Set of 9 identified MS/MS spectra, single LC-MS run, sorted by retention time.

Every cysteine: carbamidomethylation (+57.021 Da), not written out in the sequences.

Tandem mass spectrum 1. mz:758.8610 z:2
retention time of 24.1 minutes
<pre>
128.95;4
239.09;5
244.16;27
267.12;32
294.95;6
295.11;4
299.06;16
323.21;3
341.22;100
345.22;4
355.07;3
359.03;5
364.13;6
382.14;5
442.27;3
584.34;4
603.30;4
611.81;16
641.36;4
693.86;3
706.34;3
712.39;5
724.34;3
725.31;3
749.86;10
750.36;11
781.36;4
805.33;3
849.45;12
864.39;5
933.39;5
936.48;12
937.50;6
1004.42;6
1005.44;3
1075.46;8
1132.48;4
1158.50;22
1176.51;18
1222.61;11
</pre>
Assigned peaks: {"y2 +PK": 244.16, "y3 +P": 341.22, "y4 +T": 442.27, "y6 +AA": 584.34, "y7 +Q": 712.39, "y8 +H": 849.45, "y9 +S": 936.48, "y12 +SAQ": 1222.61, "y12++": 611.81, "b2 +MY": 295.11, "b3 +S": 382.14, "b7": 805.33, "b8 +Q": 933.39, "b9 +A": 1004.42, "b10 +A": 1075.46, "b11 +T": 1176.51, "y3-H2O": 323.21, "y12-NH3++": 603.30, "b3-H2O": 364.13, "b11-H2O": 1158.50, "a2": 267.12, "p-H2O++": 749.86, "p-NH3++": 750.36}
Peptide call: MYSAQSHQAATPPK [secure]

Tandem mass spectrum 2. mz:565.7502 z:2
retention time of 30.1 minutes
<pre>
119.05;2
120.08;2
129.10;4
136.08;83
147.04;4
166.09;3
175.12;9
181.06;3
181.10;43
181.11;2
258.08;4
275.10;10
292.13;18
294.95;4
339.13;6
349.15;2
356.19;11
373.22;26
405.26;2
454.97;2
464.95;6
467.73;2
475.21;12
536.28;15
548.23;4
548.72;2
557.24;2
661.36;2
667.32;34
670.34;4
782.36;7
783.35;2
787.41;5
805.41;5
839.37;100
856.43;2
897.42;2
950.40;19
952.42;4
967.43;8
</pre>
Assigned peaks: {"y1 +R": 175.12, "y3 +PT": 373.22, "y4 +Y": 536.28, "y5 +M": 667.32, "y7 +GD": 839.37, "y8 +Q": 967.43, "b2 +YQ": 292.13, "b3 +G": 349.15, "y3-NH3": 356.19, "y8-NH3": 950.40, "y8-H2O++": 475.21, "b2-NH3": 275.10, "p-NH3++": 557.24, "imm(Y)": 136.08}
Peptide call: YQGDMYPTR [secure]

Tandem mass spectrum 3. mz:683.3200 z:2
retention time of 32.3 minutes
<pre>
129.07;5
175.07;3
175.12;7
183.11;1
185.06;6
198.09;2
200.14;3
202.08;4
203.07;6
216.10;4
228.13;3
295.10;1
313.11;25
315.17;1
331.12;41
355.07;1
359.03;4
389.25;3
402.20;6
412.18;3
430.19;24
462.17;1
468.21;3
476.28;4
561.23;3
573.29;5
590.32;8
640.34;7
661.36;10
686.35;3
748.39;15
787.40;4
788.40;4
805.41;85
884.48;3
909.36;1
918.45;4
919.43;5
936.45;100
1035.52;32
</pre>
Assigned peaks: {"y1 +R": 175.12, "y3 +TL": 389.25, "y4 +S": 476.28, "y5 +N": 590.32, "y6 +A": 661.36, "y7 +S": 748.39, "y8 +G": 805.41, "y9 +M": 936.45, "y10 +V": 1035.52, "b2 +N[Deamidated]S": 203.07, "b3 +Q": 331.12, "b4 +V": 430.19, "b5 +M": 561.23, "y5-NH3": 573.29, "y8-H2O": 787.40, "y8-NH3": 788.40, "y9-H2O": 918.45, "y9-NH3": 919.43, "b2-H2O": 185.06, "b3-H2O": 313.11, "b4-H2O": 412.18, "a2": 175.07, "a4": 402.20, "internal SQ-H2O": 198.09, "internal QV-CO": 200.14, "internal NS": 202.08, "internal SQ": 216.10, "internal QV": 228.13, "internal SQV": 315.17}
Peptide call: N[Deamidated]SQVMGSANSTLR [probable]

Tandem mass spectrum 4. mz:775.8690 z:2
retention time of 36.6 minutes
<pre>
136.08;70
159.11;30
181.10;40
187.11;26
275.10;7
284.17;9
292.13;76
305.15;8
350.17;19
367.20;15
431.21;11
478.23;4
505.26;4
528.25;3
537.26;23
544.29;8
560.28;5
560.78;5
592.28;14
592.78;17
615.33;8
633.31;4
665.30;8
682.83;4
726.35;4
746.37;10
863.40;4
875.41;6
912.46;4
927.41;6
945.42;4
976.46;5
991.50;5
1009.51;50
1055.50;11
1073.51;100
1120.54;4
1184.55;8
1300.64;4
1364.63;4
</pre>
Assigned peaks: {"y2 +HK": 284.17, "y3 +M[Oxidation]": 431.21, "y4 +L": 544.29, "y5 +A": 615.33, "y6 +M": 746.37, "y7 +E": 875.41, "y8 +T": 976.46, "y9 +P": 1073.51, "y9++": 537.26, "y11 +YQ": 1364.63, "b2 +SV": 187.11, "b3 +Y": 350.17, "b4 +Q": 478.23, "b10": 1120.54, "y8-CH4SO": 912.46, "y9-CH4SO": 1009.51, "y9-H2O": 1055.50, "y9-CH4SO++": 505.26, "y9-H2O++": 528.25, "y10-NH3": 1184.55, "y10-H2O++": 592.28, "y10-NH3++": 592.78, "y11-CH4SO": 1300.64, "a2": 159.11, "internal YQ": 292.13, "imm(Y)": 136.08}
Peptide call: SVYQPTEMALM[Oxidation]HK [secure]

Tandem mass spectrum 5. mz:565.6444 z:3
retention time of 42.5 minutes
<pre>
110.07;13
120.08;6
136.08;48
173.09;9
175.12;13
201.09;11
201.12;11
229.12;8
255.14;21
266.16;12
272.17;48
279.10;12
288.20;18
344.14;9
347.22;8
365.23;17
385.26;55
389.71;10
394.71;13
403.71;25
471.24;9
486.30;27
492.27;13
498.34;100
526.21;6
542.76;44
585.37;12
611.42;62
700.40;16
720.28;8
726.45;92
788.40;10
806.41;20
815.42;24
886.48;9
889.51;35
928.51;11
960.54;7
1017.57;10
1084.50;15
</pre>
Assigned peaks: {"y1 +R": 175.12, "y2 +P": 272.17, "y3 +L": 385.26, "y4 +I": 498.34, "y5 +I": 611.42, "y6 +D": 726.45, "y7 +Y": 889.51, "y8 +A": 960.54, "y9 +G": 1017.57, "b2 +HK": 266.16, "b3 +V": 365.23, "b8": 806.41, "b8++": 403.71, "b10 +YD": 1084.50, "b10++": 542.76, "y2-NH3": 255.14, "b3-H2O": 347.22, "b8-H2O": 788.40, "b8-H2O++": 394.71, "internal DI-CO": 201.12, "internal DI": 229.12, "internal YD": 279.10, "imm(H)": 110.07, "imm(Y)": 136.08}
Peptide call: HKVPSEGAYDIILPR [secure]

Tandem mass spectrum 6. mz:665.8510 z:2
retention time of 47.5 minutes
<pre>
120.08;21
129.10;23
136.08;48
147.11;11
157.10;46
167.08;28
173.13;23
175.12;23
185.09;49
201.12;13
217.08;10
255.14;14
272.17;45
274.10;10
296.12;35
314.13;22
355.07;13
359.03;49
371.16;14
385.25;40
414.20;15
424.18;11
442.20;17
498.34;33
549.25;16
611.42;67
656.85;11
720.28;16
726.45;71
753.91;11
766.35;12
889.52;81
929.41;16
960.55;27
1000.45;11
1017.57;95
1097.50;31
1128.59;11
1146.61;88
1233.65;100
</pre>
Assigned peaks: {"y1 +R": 175.12, "y2 +P": 272.17, "y3 +L": 385.25, "y4 +I": 498.34, "y5 +I": 611.42, "y6 +D": 726.45, "y7 +Y": 889.52, "y8 +A": 960.55, "y9 +G": 1017.57, "y10 +E": 1146.61, "y11 +S": 1233.65, "b2 +PS": 185.09, "b3 +E": 314.13, "b4 +G": 371.16, "b5 +A": 442.20, "b7 +YD": 720.28, "y2-NH3": 255.14, "y10-H2O": 1128.59, "b2-H2O": 167.08, "b3-H2O": 296.12, "b5-H2O": 424.18, "a2": 157.10, "a5": 414.20, "p-H2O++": 656.85, "internal SE": 217.08, "internal SEG": 274.10, "imm(Y)": 136.08}
Peptide call: PSEGAYDIILPR [secure]

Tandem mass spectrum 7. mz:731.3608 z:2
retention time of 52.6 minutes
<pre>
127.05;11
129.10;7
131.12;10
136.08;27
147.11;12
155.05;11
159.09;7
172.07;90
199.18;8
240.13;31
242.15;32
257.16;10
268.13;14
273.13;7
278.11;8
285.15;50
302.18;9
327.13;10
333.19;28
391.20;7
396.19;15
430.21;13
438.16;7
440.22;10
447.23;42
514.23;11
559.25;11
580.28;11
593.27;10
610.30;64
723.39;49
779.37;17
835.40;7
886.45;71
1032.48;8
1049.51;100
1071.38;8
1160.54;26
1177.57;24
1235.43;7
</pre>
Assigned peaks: {"y1 +K": 147.11, "y2 +W": 333.19, "y3 +N": 447.23, "y4 +Y": 610.30, "y5 +L": 723.39, "y6 +Y": 886.45, "y7 +Y": 1049.51, "y8 +Q": 1177.57, "b2 +GN": 172.07, "b3 +L": 285.15, "y1-H2O": 129.10, "y3-NH3": 430.21, "y4-NH3": 593.27, "y7-NH3": 1032.48, "y8-NH3": 1160.54, "b2-NH3": 155.05, "b3-NH3": 268.13, "b4-NH3": 396.19, "b5-NH3": 559.25, "b7-NH3": 835.40, "a3": 257.16, "internal LQ": 242.15, "internal YN": 278.11, "internal YY": 327.13, "internal LYN": 391.20, "internal YYL": 440.22, "imm(Y)": 136.08, "imm(W)": 159.09}
Peptide call: GNLQYYLYNWK [secure]

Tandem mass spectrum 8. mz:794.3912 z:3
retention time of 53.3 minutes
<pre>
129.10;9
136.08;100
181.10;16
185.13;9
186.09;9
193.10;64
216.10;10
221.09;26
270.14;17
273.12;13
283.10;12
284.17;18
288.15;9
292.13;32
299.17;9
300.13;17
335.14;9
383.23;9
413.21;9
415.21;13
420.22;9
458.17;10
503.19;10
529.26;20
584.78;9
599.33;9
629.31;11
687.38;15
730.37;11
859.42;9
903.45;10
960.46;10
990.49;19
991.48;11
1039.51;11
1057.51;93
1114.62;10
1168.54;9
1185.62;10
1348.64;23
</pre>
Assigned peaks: {"y2 +HK": 284.17, "y3 +M": 415.21, "y5 +AL": 599.33, "y6 +M": 730.37, "y7 +E": 859.42, "y8 +T": 960.46, "y9 +P": 1057.51, "y9++": 529.26, "y11 +YQ": 1348.64, "b2 +GY": 221.09, "b3 +N": 335.14, "y1-H2O": 129.10, "y9-H2O": 1039.51, "y10-NH3": 1168.54, "y10-NH3++": 584.78, "b5-NH3": 503.19, "a2": 193.10, "internal AL": 185.13, "internal GQ": 186.09, "internal TSV-H2O": 270.14, "internal TSV": 288.15, "internal YQ": 292.13, "internal GQL": 299.17, "internal NGQ": 300.13, "internal NGQL": 413.21, "imm(Y)": 136.08}
Peptide call: GYNGQLLTSVYQPTEMALMHK [secure]

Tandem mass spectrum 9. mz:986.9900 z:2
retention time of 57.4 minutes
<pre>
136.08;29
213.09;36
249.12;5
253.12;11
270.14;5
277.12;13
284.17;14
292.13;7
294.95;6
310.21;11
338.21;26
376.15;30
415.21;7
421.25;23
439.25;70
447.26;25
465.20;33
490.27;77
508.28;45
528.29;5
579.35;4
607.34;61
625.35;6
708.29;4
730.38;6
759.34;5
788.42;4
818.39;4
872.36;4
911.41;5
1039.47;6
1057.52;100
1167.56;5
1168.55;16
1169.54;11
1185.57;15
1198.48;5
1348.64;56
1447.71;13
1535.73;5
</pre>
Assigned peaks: {"y2 +HK": 284.17, "y3 +M": 415.21, "y4 +L": 528.29, "y6 +MA": 730.38, "y9 +PTE": 1057.52, "y10 +Q": 1185.57, "y11 +Y": 1348.64, "y12 +V": 1447.71, "y14++ +TS": 818.39, "b3 +[Gln->pyro-Glu]-QLL": 338.21, "b4 +T": 439.25, "b6 +SV": 625.35, "b7 +Y": 788.42, "y10-H2O": 1167.56, "y10-NH3": 1168.55, "b4-H2O": 421.25, "b5-H2O": 508.28, "b6-H2O": 607.34, "a3": 310.21, "internal YQ": 292.13, "imm(Y)": 136.08}
Peptide call: [Gln->pyro-Glu]-QLLTSVYQPTEMALMHK [probable]

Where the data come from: Sample organism: Homo sapiens. Fragmentation method: HCD.